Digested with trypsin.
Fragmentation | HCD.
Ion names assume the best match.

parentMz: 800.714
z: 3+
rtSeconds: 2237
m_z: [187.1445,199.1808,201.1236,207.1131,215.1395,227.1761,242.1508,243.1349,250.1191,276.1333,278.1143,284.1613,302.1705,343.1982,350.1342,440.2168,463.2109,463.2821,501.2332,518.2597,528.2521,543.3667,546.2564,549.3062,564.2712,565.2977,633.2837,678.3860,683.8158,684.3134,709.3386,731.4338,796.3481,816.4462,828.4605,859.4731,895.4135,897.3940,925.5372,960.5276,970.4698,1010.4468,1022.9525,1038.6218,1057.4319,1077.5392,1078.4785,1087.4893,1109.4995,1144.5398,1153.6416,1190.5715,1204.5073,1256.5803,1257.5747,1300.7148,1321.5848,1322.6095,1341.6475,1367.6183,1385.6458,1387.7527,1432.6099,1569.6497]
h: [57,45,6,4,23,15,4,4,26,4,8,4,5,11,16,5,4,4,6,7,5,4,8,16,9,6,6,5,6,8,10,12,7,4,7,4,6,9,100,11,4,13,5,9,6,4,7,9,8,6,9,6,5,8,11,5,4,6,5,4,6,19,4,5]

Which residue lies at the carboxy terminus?
That is lysine (K).

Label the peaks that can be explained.
y4: 518.2597
y5: 633.2837
y6: 796.3481
y7: 897.3940
y8: 1057.4319
y9: 1204.5073
y11: 1432.6099
y12: 1569.6497
y16(2+): 1022.9525
y17(2+): 1087.4893
b2: 227.1761
y4-17: 501.2332
y17-18(2+): 1078.4785
a2: 199.1808

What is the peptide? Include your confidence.
  LLESLQFHDLFC(cam)TYDQNEK, 99%
Probable second peptide in the scan: TISFDIPPQEILTK (2+), giving b2 215.1395, b3 302.1705, b5 564.2712, y6 731.4338, y8 925.5372, y9 1038.6218, y11 1300.7148, y12 1387.7527